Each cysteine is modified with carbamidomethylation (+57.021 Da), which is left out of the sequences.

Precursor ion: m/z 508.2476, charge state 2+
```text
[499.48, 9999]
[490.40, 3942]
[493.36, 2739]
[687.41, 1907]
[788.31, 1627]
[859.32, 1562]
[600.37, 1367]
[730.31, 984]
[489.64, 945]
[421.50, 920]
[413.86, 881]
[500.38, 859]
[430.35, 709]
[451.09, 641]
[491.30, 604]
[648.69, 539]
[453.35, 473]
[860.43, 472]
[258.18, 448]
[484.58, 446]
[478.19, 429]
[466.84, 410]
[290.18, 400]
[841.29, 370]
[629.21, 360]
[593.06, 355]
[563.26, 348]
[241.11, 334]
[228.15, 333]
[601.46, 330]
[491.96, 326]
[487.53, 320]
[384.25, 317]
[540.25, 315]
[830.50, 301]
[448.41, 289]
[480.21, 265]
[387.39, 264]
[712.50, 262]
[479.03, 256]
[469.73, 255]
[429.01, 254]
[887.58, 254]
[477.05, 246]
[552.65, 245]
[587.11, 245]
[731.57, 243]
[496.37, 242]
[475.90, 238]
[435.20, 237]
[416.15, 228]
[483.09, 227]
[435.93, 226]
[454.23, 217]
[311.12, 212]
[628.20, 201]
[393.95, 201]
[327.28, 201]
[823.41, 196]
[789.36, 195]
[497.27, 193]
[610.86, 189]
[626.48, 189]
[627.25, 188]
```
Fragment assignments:
- b3, 228.15
- y2, 290.18
- b4-H2O, 311.12
- b5, 416.15
- y7-H2O++, 421.50
- y3-H2O, 435.20
- y3, 453.35
- p-H2O++, 499.48
- b6, 563.26
- y4, 600.37
- y4 isotope, 601.46
- y5, 687.41
- y6, 788.31
- y6 isotope, 789.36
- b8-H2O, 823.41
- y7, 859.32
- y7 isotope, 860.43
Proposed peptide: GVATSFYDR
P(correct): 0.99
Modified residues: none
Calculated monoisotopic mass: 1014.4771 Da
Precursor error: +3.5 ppm
Matched intensity: 47%
Bond coverage: 6 of 8
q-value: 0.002
Protein match: Probable eukaryotic initiation factor 4A (Tb09.211.3510, Q38DF6)
Position in protein: 636-644
Organism: Trypanosoma brucei
Observed mass: 1014.481 Da
Residues the ladder does not order: G1-V2, D8-R9

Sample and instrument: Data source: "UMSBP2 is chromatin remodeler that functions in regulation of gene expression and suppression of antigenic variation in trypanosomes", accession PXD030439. Taxonomy: Trypanosoma brucei. Recorded for this sample: material: cell lysate; treatment: affinity pull-down with TbUMSBP2 bait; extract: high-salt eluate, SDS-PAGE gel band, tryptic digest. Proteolytic enzyme: trypsin. Acquired on LTQ Orbitrap with CID. The fragment scans are low resolution (about ±0.5 m/z).